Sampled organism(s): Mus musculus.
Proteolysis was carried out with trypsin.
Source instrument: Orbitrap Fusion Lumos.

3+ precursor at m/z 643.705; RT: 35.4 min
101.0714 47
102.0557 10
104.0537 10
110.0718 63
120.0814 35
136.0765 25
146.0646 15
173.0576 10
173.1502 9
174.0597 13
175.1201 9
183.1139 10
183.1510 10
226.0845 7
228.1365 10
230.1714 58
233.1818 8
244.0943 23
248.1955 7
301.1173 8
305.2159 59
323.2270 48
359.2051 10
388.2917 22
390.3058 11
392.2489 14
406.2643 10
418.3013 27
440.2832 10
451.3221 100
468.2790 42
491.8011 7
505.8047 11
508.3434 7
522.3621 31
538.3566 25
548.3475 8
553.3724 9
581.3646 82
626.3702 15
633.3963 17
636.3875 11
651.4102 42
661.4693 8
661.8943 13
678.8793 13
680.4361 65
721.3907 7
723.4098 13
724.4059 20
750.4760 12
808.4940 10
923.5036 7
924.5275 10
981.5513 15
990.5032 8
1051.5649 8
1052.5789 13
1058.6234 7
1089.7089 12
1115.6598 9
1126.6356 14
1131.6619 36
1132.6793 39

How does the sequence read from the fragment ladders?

Charge 3+ and m/z 643.705 put the neutral mass of the precursor at 1928.093 Da.

y ions in order from the C-terminus, measured from water plus a proton (19.018):
y1 451.3221: +432.3043 = K(+304.21)
y2 522.3621: +71.0400 = A
y3 651.4102: +129.0481 = E
y4 750.4760: +99.0658 = V
Interval from the last y ion to the full peptide (MH+): 1178.62 = an unassigned stretch

The b-ion series, read from the N-terminus, with a start of 1.007 (one proton):
b1 468.2790: +467.2717 = Y with the terminal +304.21
b2 581.3646: +113.0856 = L/I
b3 680.4361: +99.0715 = V
b4 808.4940: +128.0579 = Q
b5 923.5036: +115.0096 = D
b? 1051.5649: +128.0613 = a gap (could be Q, or A + G, in either order)

Between the cleavages of b 1051.5649 and y 750.4760, by the precursor mass: 128.07 = Q

Result: (tmtpro)-YLVQD<gap 128.0613>QVEAK(tmtpro), incomplete where a mass is shown. L stands for leucine or isoleucine, which have the same mass.

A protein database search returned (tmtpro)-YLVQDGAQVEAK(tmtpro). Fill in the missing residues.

GA weighs 128.059, for the gap of 128.0613.
Whole peptide: calculated 1928.086 Da, measured 1928.093.

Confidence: almost certain, 99%
Matched peaks:
y1	451.32
y2	522.36
y3	651.41
y4	750.48
b1	468.28
b2	581.36
b3	680.44
b4	808.49
b5	923.50
b7	1051.56
y3-H2O	633.40
a1	440.28
a2	553.37
internal-DGA	244.09
internal-QDG	301.12
imm(Q)	101.07
imm(E)	102.06
imm(Y)	136.08
tag ion	305.22